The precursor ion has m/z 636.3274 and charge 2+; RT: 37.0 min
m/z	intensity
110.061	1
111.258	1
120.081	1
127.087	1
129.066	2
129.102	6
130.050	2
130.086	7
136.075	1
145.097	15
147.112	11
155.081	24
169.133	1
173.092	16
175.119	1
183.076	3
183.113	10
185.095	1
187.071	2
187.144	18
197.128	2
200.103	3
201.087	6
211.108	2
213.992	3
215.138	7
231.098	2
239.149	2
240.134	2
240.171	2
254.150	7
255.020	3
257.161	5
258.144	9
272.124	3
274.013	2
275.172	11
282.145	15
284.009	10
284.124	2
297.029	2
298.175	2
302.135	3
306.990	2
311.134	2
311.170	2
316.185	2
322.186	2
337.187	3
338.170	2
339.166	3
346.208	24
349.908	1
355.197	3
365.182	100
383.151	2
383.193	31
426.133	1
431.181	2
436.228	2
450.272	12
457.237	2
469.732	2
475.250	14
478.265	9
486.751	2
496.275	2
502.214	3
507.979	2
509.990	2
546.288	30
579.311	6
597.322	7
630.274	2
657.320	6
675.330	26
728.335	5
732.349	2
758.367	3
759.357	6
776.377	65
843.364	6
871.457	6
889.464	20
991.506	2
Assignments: 129.102 = y1-H2O, 130.086 = y1-NH3, 145.097 = int. AT-CO, 147.112 = y1, 155.081 = int. AT-H2O, 173.092 = int. AT, 183.076 = int. EA-H2O, 183.113 = a2, 187.144 = int. TL-CO, 197.128 = int. TL-H2O, 200.103 = int. AQ, 201.087 = int. EA, 211.108 = b2, 215.138 = int. TL, 231.098 = int. TE, 254.150 = a3, 257.161 = y2-H2O, 258.144 = y2-NH3, 272.124 = int. AEA, 275.172 = y2, 282.145 = b3, 284.124 = int. TEA-H2O, 298.175 = int. TLT-H2O, 302.135 = int. TEA, 316.185 = int. TLT, 338.170 = y6^2, 346.208 = y3, 355.197 = a4, 365.182 = b4-H2O, 383.193 = b4, 436.228 = y8-H2O^2, 457.237 = y4-H2O, 475.250 = y4, 478.265 = b5-H2O, 486.751 = y9-H2O^2, 496.275 = b5, 546.288 = y5, 579.311 = b6-H2O, 597.322 = b6, 657.320 = y6-H2O, 675.330 = y6, 758.367 = y7-H2O, 759.357 = y7-NH3, 776.377 = y7, 871.457 = y8-H2O, 889.464 = y8
Rank 1: (pyro)-QVATLTEAEAQK - very high
Modified residues: cyclisation to pyroglutamate on the N-terminus; Mass error: -0.2 ppm; Share of listed intensity explained: 85%; Cleavages seen: 10 of 11; Protein match: Uncharacterized protein C8orf74 (C8orf74, Q6P047); Protein positions: 167-178; Measured neutral mass: 1270.640 Da

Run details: Organism(s): Homo sapiens. Note that fragmentation was by HCD.